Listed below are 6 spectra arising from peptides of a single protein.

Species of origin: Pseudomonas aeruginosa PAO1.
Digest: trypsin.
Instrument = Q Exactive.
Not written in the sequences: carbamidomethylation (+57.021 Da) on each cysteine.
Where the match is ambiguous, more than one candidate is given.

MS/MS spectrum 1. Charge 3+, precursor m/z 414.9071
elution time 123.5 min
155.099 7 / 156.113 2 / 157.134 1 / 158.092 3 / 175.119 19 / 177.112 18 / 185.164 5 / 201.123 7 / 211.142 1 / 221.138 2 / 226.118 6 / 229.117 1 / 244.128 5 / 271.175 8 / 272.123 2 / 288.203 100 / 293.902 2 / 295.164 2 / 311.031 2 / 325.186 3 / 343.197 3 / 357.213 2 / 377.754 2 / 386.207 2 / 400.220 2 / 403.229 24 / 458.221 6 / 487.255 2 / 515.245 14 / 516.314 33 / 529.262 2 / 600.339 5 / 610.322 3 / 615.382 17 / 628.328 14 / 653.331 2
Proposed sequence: DKVDGIVLDLR (confidence 99%)
Fragment ions:
155.099 7 = unassigned / 156.113 2 = unassigned / 157.134 1 = unassigned / 158.092 3 = y1-NH3 / 175.119 19 = y1 / 177.112 18 = unassigned / 185.164 5 = unassigned / 201.123 7 = int(LD-CO) / 211.142 1 = unassigned / 221.138 2 = unassigned / 226.118 6 = b2-H2O / 229.117 1 = int(LD) / 244.128 5 = b2 / 271.175 8 = y2-NH3 / 272.123 2 = int(VDG) / 288.203 100 = y2 / 293.902 2 = unassigned / 295.164 2 = unassigned / 311.031 2 = unassigned / 325.186 3 = b3-H2O / 343.197 3 = b3 / 357.213 2 = unassigned / 377.754 2 = unassigned / 386.207 2 = unassigned / 400.220 2 = int(KVDG) / 403.229 24 = y3 / 458.221 6 = b4 / 487.255 2 = unassigned / 515.245 14 = b5 / 516.314 33 = y4 / 529.262 2 = unassigned / 600.339 5 = unassigned / 610.322 3 = b6-H2O / 615.382 17 = y5 / 628.328 14 = b6 / 653.331 2 = unassigned

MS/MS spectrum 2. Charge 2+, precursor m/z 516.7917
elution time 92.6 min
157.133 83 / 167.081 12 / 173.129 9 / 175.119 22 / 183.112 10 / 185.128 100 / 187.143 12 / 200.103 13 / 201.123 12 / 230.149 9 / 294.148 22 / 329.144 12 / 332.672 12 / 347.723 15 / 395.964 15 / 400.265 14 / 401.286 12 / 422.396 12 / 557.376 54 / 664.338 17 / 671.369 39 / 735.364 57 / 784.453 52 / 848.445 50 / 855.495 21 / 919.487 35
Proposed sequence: LALAQELM[Oxidation]K (confidence 99%)
Fragment ions:
157.133 83 = a2 / 167.081 12 = unassigned / 173.129 9 = unassigned / 175.119 22 = unassigned / 183.112 10 = unassigned / 185.128 100 = b2 / 187.143 12 = unassigned / 200.103 13 = int(AQ) / 201.123 12 = unassigned / 230.149 9 = y2-CH4SO / 294.148 22 = y2 / 329.144 12 = int(AQE) / 332.672 12 = y5++ / 347.723 15 = unassigned / 395.964 15 = unassigned / 400.265 14 = unassigned / 401.286 12 = unassigned / 422.396 12 = unassigned / 557.376 54 = unassigned / 664.338 17 = y5 / 671.369 39 = y6-CH4SO / 735.364 57 = y6 / 784.453 52 = y7-CH4SO / 848.445 50 = y7 / 855.495 21 = y8-CH4SO / 919.487 35 = y8

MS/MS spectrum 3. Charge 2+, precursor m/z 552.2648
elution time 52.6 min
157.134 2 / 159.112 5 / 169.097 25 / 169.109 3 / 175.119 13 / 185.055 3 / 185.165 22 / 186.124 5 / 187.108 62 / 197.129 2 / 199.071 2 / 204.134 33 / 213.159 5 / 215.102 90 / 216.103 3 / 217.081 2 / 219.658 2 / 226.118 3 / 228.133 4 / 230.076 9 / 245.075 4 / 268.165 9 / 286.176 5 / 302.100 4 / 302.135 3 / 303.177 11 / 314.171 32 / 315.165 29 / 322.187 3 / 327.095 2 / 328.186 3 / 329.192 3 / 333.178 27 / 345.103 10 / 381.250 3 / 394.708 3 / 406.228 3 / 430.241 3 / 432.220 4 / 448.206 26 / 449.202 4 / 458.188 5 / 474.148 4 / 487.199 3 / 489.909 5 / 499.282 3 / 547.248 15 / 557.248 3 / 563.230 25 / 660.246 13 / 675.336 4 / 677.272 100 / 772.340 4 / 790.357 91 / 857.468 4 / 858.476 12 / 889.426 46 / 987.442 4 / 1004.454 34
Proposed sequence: VDVLNDDEGK (confidence 99%)
Fragment ions:
157.134 2 = unassigned / 159.112 5 = unassigned / 169.097 25 = unassigned / 169.109 3 = unassigned / 175.119 13 = unassigned / 185.055 3 = unassigned / 185.165 22 = int(VL-CO) / 186.124 5 = y2-H2O / 187.108 62 = a2 / 197.129 2 = unassigned / 199.071 2 = unassigned / 204.134 33 = y2 / 213.159 5 = int(VL) / 215.102 90 = b2 / 216.103 3 = unassigned / 217.081 2 = int(DE-CO) / 219.658 2 = unassigned / 226.118 3 = unassigned / 228.133 4 = int(LN) / 230.076 9 = int(ND) / 245.075 4 = int(DE) / 268.165 9 = unassigned / 286.176 5 = a3 / 302.100 4 = int(DEG) / 302.135 3 = unassigned / 303.177 11 = unassigned / 314.171 32 = b3 / 315.165 29 = y3-H2O / 322.187 3 = unassigned / 327.095 2 = unassigned / 328.186 3 = int(DVL) / 329.192 3 = unassigned / 333.178 27 = y3 / 345.103 10 = int(NDD) / 381.250 3 = unassigned / 394.708 3 = unassigned / 406.228 3 = unassigned / 430.241 3 = unassigned / 432.220 4 = unassigned / 448.206 26 = y4 / 449.202 4 = unassigned / 458.188 5 = int(LNDD) / 474.148 4 = int(NDDE) / 487.199 3 = unassigned / 489.909 5 = unassigned / 499.282 3 = unassigned / 547.248 15 = unassigned / 557.248 3 = unassigned / 563.230 25 = y5 / 660.246 13 = y6-NH3 / 675.336 4 = unassigned / 677.272 100 = y6 / 772.340 4 = y7-H2O / 790.357 91 = y7 / 857.468 4 = unassigned / 858.476 12 = unassigned / 889.426 46 = y8 / 987.442 4 = unassigned / 1004.454 34 = y9

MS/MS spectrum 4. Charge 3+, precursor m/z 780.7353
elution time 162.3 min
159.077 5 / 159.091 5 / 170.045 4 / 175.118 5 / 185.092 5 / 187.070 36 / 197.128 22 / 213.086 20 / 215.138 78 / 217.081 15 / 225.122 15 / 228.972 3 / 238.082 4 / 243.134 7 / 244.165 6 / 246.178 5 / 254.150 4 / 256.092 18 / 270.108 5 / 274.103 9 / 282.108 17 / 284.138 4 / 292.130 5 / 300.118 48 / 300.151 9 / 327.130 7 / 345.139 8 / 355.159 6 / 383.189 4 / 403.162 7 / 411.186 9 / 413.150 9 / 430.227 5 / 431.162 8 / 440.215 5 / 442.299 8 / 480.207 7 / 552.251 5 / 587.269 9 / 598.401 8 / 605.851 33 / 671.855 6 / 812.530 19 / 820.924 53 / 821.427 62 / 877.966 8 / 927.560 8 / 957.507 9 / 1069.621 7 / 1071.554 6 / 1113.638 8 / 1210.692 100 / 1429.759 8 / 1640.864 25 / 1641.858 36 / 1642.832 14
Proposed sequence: EIGESALPDSMPWDTIRPVVK (confidence 99%)
Fragment ions:
159.077 5 = int(SA) / 159.091 5 = immonium W / 170.045 4 = unassigned / 175.118 5 = unassigned / 185.092 5 = int(PD-CO) / 187.070 36 = int(GE) / 197.128 22 = int(PV) / 213.086 20 = int(PD) / 215.138 78 = a2 / 217.081 15 = int(ES) / 225.122 15 = b2-H2O / 228.972 3 = unassigned / 238.082 4 = unassigned / 243.134 7 = b2 / 244.165 6 = unassigned / 246.178 5 = y2 / 254.150 4 = unassigned / 256.092 18 = int(GES-H2O) / 270.108 5 = unassigned / 274.103 9 = int(GES) / 282.108 17 = int(PDS-H2O) / 284.138 4 = int(PW) / 292.130 5 = unassigned / 300.118 48 = int(PDS) / 300.151 9 = b3 / 327.130 7 = unassigned / 345.139 8 = int(GESA) / 355.159 6 = unassigned / 383.189 4 = unassigned / 403.162 7 = int(WDT) / 411.186 9 = b4-H2O / 413.150 9 = unassigned / 430.227 5 = unassigned / 431.162 8 = unassigned / 440.215 5 = unassigned / 442.299 8 = y4 / 480.207 7 = unassigned / 552.251 5 = unassigned / 587.269 9 = b6 / 598.401 8 = y5 / 605.851 33 = y10++ / 671.855 6 = unassigned / 812.530 19 = y7 / 820.924 53 = y14++ / 821.427 62 = y14++ 13C / 877.966 8 = unassigned / 927.560 8 = y8 / 957.507 9 = unassigned / 1069.621 7 = unassigned / 1071.554 6 = unassigned / 1113.638 8 = y9 / 1210.692 100 = y10 / 1429.759 8 = unassigned / 1640.864 25 = y14 / 1641.858 36 = y14 13C / 1642.832 14 = unassigned

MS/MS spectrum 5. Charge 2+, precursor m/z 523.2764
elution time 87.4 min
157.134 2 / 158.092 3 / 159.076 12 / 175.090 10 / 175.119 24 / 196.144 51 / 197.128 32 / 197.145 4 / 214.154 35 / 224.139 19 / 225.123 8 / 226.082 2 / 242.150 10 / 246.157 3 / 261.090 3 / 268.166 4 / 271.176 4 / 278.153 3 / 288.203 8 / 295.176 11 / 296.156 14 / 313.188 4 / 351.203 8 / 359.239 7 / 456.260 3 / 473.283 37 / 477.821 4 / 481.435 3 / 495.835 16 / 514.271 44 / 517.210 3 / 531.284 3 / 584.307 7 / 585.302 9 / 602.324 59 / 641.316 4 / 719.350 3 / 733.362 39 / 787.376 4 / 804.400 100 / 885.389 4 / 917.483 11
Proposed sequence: QLAMENALR (confidence 99%)
Fragment ions:
157.134 2 = unassigned / 158.092 3 = y1-NH3 / 159.076 12 = unassigned / 175.090 10 = unassigned / 175.119 24 = y1 / 196.144 51 = unassigned / 197.128 32 = unassigned / 197.145 4 = unassigned / 214.154 35 = a2 / 224.139 19 = b2-H2O / 225.123 8 = b2-NH3 / 226.082 2 = unassigned / 242.150 10 = b2 / 246.157 3 = unassigned / 261.090 3 = int(ME) / 268.166 4 = unassigned / 271.176 4 = y2-NH3 / 278.153 3 = unassigned / 288.203 8 = y2 / 295.176 11 = b3-H2O / 296.156 14 = b3-NH3 / 313.188 4 = b3 / 351.203 8 = unassigned / 359.239 7 = y3 / 456.260 3 = y4-NH3 / 473.283 37 = y4 / 477.821 4 = unassigned / 481.435 3 = unassigned / 495.835 16 = unassigned / 514.271 44 = parent-H2O++ / 517.210 3 = unassigned / 531.284 3 = unassigned / 584.307 7 = y5-H2O / 585.302 9 = y5-NH3 / 602.324 59 = y5 / 641.316 4 = unassigned / 719.350 3 = unassigned / 733.362 39 = y6 / 787.376 4 = y7-NH3 / 804.400 100 = y7 / 885.389 4 = unassigned / 917.483 11 = y8

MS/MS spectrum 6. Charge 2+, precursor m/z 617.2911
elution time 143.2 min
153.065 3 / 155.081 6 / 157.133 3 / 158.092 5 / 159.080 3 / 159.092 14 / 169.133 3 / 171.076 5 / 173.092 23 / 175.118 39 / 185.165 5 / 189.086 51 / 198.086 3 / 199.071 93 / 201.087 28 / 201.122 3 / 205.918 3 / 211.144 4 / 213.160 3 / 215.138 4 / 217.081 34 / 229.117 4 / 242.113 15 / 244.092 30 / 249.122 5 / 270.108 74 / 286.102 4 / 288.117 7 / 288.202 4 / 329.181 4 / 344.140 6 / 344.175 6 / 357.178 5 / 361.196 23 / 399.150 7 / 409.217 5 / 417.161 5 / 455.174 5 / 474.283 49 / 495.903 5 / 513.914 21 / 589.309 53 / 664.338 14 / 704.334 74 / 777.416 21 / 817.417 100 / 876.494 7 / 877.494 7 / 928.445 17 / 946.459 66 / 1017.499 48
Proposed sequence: DTAELDDLWR (confidence 99%)
Fragment ions:
153.065 3 = unassigned / 155.081 6 = int(TA-H2O) / 157.133 3 = unassigned / 158.092 5 = y1-NH3 / 159.080 3 = unassigned / 159.092 14 = immonium W / 169.133 3 = unassigned / 171.076 5 = unassigned / 173.092 23 = int(TA) / 175.118 39 = y1 / 185.165 5 = unassigned / 189.086 51 = a2 / 198.086 3 = unassigned / 199.071 93 = b2-H2O / 201.087 28 = int(AE) / 201.122 3 = int(LD-CO) / 205.918 3 = unassigned / 211.144 4 = unassigned / 213.160 3 = unassigned / 215.138 4 = unassigned / 217.081 34 = b2 / 229.117 4 = int(LD) / 242.113 15 = unassigned / 244.092 30 = unassigned / 249.122 5 = unassigned / 270.108 74 = b3-H2O / 286.102 4 = unassigned / 288.117 7 = b3 / 288.202 4 = unassigned / 329.181 4 = unassigned / 344.140 6 = unassigned / 344.175 6 = y2-NH3 / 357.178 5 = unassigned / 361.196 23 = y2 / 399.150 7 = b4-H2O / 409.217 5 = y6++ / 417.161 5 = b4 / 455.174 5 = unassigned / 474.283 49 = y3 / 495.903 5 = unassigned / 513.914 21 = unassigned / 589.309 53 = y4 / 664.338 14 = unassigned / 704.334 74 = y5 / 777.416 21 = unassigned / 817.417 100 = y6 / 876.494 7 = unassigned / 877.494 7 = unassigned / 928.445 17 = y7-H2O / 946.459 66 = y7 / 1017.499 48 = y8

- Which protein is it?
  Periplasmic tail-specific protease (prc, Q9HYY3).

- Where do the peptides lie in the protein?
  DTAELDDLWR (165-174), DKVDGIVLDLR (410-420), VDVLNDDEGK (453-462), EIGESALPDSMPWDTIRPVVK (552-572), LALAQELMK (606-614), QLAMENALR (636-644).

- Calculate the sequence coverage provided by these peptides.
  They cover 70 of 698 residues (10%).